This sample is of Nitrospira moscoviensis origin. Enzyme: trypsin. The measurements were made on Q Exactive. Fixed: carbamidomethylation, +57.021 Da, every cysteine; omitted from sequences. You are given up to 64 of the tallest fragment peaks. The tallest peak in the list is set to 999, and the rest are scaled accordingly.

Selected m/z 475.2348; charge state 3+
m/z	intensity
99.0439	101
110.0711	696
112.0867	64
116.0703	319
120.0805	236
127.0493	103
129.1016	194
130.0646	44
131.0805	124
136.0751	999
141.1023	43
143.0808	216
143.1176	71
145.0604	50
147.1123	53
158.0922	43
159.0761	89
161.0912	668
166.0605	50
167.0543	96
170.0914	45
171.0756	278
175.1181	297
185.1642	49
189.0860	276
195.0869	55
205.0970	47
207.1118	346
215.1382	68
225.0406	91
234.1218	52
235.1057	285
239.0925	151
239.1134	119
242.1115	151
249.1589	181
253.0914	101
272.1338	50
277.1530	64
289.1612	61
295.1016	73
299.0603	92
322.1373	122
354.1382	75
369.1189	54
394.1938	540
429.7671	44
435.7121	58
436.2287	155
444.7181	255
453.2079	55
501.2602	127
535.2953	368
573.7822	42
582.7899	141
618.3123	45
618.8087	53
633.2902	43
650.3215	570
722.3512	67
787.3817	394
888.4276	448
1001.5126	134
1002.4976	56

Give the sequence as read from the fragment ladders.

The precursor appears at m/z 475.2348 with charge 3+; its neutral mass is 1422.683 Da.

Reading from the C-terminal end, the y series starts at water plus a proton (19.018):
y1 175.1181: +156.1003 = R
y2 289.1612: +114.0431 = N
y3 436.2287: +147.0675 = F
y4 535.2953: +99.0666 = V
y5 650.3215: +115.0262 = D
y6 787.3817: +137.0602 = H
y7 888.4276: +101.0459 = T
y8 1001.5126: +113.0850 = L/I
Gap between the last y ion and the whole peptide (MH+): 422.18 = a gap that this step does not resolve

These singly charged ions give only part of the sequence: [gap 422.18]LTHDVFNR. L stands for leucine or isoleucine, which have the same mass.

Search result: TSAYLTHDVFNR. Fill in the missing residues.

422.18: TSAY, 422.180 by calculation
Peptide mass: 1422.689 Da (calculated).

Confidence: 0.99
Ion assignments: 175.1181 (y1) | 289.1612 (y2) | 436.2287 (y3) | 535.2953 (y4) | 650.3215 (y5) | 787.3817 (y6) | 394.1938 (y6²⁺) | 888.4276 (y7) | 444.7181 (y7²⁺) | 1001.5126 (y8) | 501.2602 (y8²⁺) | 582.7899 (y9²⁺) | 618.3123 (y10²⁺) | 189.0860 (b2) | 158.0922 (y1-NH3) | 272.1338 (y2-NH3) | 633.2902 (y5-NH3) | 435.7121 (y7-H2O²⁺) | 573.7822 (y9-H2O²⁺) | 171.0756 (b2-H2O) | 242.1115 (b3-H2O) | 161.0912 (a2) | 131.0805 (SA-CO internal) | 159.0761 (SA internal) | 207.1118 (AY-CO internal) | 215.1382 (LT internal) | 235.1057 (AY internal) | 239.1134 (TH internal) | 249.1589 (YL-CO internal) | 253.0914 (HD internal) | 277.1530 (YL internal) | 322.1373 (SAY internal) | 354.1382 (THD internal) | 453.2079 (THDV internal) | 110.0711 (immonium H) | 112.0867 (immonium R-NH3) | 120.0805 (immonium F) | 136.0751 (immonium Y) | 618.8087 (y10²⁺ isotope)